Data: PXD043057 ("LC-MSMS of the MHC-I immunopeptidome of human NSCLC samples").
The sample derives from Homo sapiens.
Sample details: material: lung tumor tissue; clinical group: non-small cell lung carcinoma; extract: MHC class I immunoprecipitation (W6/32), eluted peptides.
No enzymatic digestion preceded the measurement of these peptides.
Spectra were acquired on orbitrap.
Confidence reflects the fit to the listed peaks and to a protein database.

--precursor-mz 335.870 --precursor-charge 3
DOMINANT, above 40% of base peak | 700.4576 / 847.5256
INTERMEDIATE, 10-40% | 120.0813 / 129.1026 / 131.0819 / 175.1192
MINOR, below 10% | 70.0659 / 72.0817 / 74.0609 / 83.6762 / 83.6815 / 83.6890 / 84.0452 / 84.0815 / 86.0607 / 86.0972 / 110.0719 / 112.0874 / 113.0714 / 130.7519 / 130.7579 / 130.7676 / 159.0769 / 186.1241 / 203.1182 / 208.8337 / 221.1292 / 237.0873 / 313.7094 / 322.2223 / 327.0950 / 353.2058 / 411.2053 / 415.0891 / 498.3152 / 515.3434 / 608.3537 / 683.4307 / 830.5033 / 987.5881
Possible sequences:
- GTFGKALRR [99%]
Modifications: none
Calculated mass: 1004.5879 Da
Bonds covered: 5 of 8
Protein match: Leucine-rich repeats and immunoglobulin-like domains protein 3 (LRIG3, Q6UXM1)
Species: Homo sapiens
Order not shown by the fragments: G1-T2, A6-R8
Fragment ions: immonium T (74.0609), immonium K-NH3 (84.0815), immonium L/I (86.0972), immonium R-NH3 (112.0874), immonium F (120.0813), a(2) (131.0819), b(2) (159.0769), y(1) (175.1192), internal-GK (186.1241), y(5)-NH3^2+ (313.7094), y(5)^2+ (322.2223), y(4)-NH3 (498.3152), y(4) (515.3434), y(6)-NH3 (683.4307), y(6) (700.4576), y(7)-NH3 (830.5033), y(7) (847.5256)